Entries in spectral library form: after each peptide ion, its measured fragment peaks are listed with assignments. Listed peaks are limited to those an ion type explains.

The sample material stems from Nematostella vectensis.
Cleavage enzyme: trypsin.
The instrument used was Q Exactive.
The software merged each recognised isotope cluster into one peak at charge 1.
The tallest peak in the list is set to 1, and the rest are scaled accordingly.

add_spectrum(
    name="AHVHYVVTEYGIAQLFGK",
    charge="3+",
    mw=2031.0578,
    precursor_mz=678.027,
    mz=[707.3641,833.4905,663.3822,889.4664,1036.5225,1018.5078,1256.6018,608.2894,147.1128,806.4299,996.5608,204.1340,351.2022,776.4642,464.2864,403.7195,209.1034],
    intensity=[1.00,0.84,0.80,0.71,0.55,0.46,0.45,0.40,0.38,0.36,0.33,0.32,0.29,0.24,0.22,0.21,0.15],
    label=["b6","y8","y6","b8-H2O","b9","b9-H2O","b11","b5","y1","b7","y9","y2","y3","y7","y4","b7^2+","b2"]
)
Certainty: confident

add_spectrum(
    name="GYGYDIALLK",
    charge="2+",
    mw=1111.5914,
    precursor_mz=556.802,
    mz=[136.0757,193.0971,86.0969,892.5099,129.1024,84.0813,221.0918,147.1128,672.4263,260.1971,278.1134,130.0863,373.2809,185.1291,444.3160,300.1558,157.1330],
    intensity=[1.00,0.89,0.66,0.26,0.24,0.17,0.16,0.12,0.09,0.08,0.08,0.06,0.05,0.04,0.04,0.04,0.04],
    label=["immonium Y","a2","immonium L/I","y8","y1-H2O","immonium K-NH3","b2","y1","y6","y2","b3","y1-NH3","y3","int. IA","y4","int. DIA","int. IA-CO"]
)
Certainty: confident

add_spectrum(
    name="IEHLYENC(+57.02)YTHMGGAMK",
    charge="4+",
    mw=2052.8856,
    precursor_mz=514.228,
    mz=[380.1932,832.3792,731.3322,594.2748,628.3460,463.2337,267.1088,249.0981,1155.4600,147.1129,995.4487,493.2767,362.1826,278.1537,1381.5406,221.1029,251.1503,1544.5948,656.3472,1657.6746,1398.5547,1252.4911,239.1133,1269.5146,543.2571,223.1552,1922.8003,785.3799,1138.4572,465.2837,275.0803,1561.6300,406.2088,215.1389,265.1177,636.5984,690.7803,317.1271,899.4258],
    intensity=[1.00,0.84,0.76,0.55,0.52,0.50,0.47,0.44,0.37,0.31,0.31,0.29,0.20,0.20,0.19,0.19,0.17,0.16,0.16,0.15,0.14,0.14,0.14,0.13,0.12,0.12,0.11,0.10,0.09,0.09,0.09,0.09,0.08,0.08,0.08,0.07,0.06,0.06,0.05],
    label=["b3","y8","y7","y6","a5","y5","int. EH","int. EH-H2O","y10","y1","y9","b4","b3-H2O","y2","y12-NH3","int. TH-H2O","int. HL","y13-NH3","b5","y14-NH3","y12","y11-NH3","int. TH","y11","int. EHLY","int. HL-CO","y16-H2O","b6","y10-NH3","a4","int. NC(+57.02)","y13","y4","a2","int. YT","b16^3+","y12-H2O^2+","int. MGGA","b7"]
)
Certainty: confident

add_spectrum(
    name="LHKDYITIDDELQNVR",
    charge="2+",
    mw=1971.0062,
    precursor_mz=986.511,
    mz=[1202.5997,1593.7866,251.1502,1721.8544,1478.7427,988.4656,770.4177,1315.6779,657.3384,1858.9049,175.1186,758.4078,1101.5455,873.4384,494.2698,266.1604,223.1549,1704.8441,520.2739,379.2457,1576.7510,476.2587,136.0754,388.2297,1185.5840,984.5502,244.1299],
    intensity=[1.00,0.84,0.82,0.81,0.42,0.33,0.29,0.29,0.28,0.22,0.22,0.21,0.21,0.20,0.16,0.16,0.15,0.09,0.08,0.07,0.06,0.05,0.05,0.05,0.05,0.04,0.04],
    label=["y10","y13","b2","y14","y12","y8","b6","y11","b5","y15","y1","y6","y9","y7","b4","int. HK","a2","y14-NH3","int. KDYI","b3","y13-NH3","b4-H2O","immonium Y","y3","y10-NH3","b8","int. KD"]
)
Certainty: confident

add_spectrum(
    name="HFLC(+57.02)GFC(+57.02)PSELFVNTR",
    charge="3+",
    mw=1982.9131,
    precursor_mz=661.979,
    mz=[1062.5573,636.3455,762.3383,922.3668,749.4326,615.2693,878.4704,489.2781,734.3433,965.5073,285.1334,390.2122,296.1238,175.1191,1044.5464,1235.4982,558.2482,860.4515,215.1381,531.7869,398.2191,380.2077,185.0922,257.1404,157.0972,167.0814,314.1343,373.1816,243.1343,895.3807,894.3705,611.7905],
    intensity=[1.00,0.81,0.72,0.61,0.60,0.55,0.43,0.36,0.32,0.30,0.19,0.18,0.17,0.17,0.16,0.14,0.13,0.13,0.12,0.12,0.12,0.11,0.11,0.11,0.11,0.10,0.09,0.07,0.07,0.04,0.04,0.03],
    label=["y9","y5","b6","b7","y6","b5","y7","y4","a6","y8","b2","y3","int. PSE-H2O","y1","y9-H2O","b10","b4","y7-H2O","int. EL-CO","y9^2+","b3","b3-H2O","int. PS","a2","int. PS-CO","int. PS-H2O","int. PSE","y3-NH3","int. EL","a7 isotope","a7","y10^2+"]
)
Certainty: confident

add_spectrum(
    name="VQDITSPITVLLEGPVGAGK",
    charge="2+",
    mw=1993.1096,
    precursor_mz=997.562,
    mz=[1350.7986,343.1607,1538.8743,585.3349,1437.8267,228.1341,940.5436,827.4612,714.3768,1140.6661,1766.9843,244.0916,528.3115,428.2511,332.1921,1039.6128,1037.5481,211.1072,201.1237,1036.5637,456.2458,557.2935,357.1750,644.3257,626.3107,204.1340,229.1175,539.2797],
    intensity=[1.00,0.74,0.52,0.48,0.43,0.30,0.27,0.25,0.22,0.21,0.20,0.17,0.16,0.14,0.12,0.10,0.09,0.08,0.07,0.07,0.07,0.07,0.07,0.06,0.05,0.05,0.05,0.04],
    label=["y14","b3","y16","y7","y15","b2","y10","y9","y8","y12","y18","int. QD","y6","a4","y4","y11","b10-NH3","b2-NH3","int. TV","b10-H2O","b4","b5","int. QDI","b6","b6-H2O","y2","int. DI","b5-H2O"]
)
Certainty: confident